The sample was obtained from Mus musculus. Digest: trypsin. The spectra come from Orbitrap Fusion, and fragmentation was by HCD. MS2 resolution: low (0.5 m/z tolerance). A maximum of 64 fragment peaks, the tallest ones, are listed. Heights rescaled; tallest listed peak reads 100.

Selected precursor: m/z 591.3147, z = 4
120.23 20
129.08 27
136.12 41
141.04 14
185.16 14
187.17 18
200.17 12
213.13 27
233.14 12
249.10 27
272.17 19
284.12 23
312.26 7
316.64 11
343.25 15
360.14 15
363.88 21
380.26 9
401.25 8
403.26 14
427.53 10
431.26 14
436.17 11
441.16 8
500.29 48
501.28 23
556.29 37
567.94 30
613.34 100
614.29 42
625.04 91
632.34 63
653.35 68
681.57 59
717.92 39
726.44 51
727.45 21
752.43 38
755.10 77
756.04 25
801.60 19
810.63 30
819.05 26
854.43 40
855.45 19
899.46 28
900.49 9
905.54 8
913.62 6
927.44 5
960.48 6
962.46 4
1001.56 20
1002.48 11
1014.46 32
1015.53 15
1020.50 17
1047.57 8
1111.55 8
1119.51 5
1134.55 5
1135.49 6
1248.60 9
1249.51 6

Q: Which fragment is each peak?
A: 436.17 y4; 632.34 y6 +PV; 316.64 y6 2+; 960.48 y9 +EAK; 1047.57 y10 +S; 1134.55 y11 +S; 567.94 y11 2+; 1248.60 y12 +N; 625.04 y12 2+; 681.57 y13 2+ +I; 755.10 y14 2+ +F; 819.05 y15 2+ +Q; 500.29 b4; 613.34 b5 +L; 726.44 b6 +L; 363.88 b6 2+; 854.43 b7 +Q; 1001.56 b8 +F; 905.54 b16-H2O 2+; 129.08 a1; 120.23 F immonium; 614.29 b5 isotope; 727.45 b6 isotope; 855.45 b7 isotope; 1002.48 b8 isotope; 1249.51 y12 isotope

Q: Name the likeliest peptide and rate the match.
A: RVEDLLQFINSSEAKPVSSSR 99%

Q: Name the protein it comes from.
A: Protein FAM193A (Fam193a, Q8CGI1), residues 851 to 871.

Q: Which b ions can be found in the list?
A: b4, b5, b6, b7 and b8.

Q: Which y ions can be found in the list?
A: y4, y6, y9, y10, y11, y12, y13, y14 and y15.

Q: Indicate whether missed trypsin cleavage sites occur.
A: The sequence shows 1: after R1.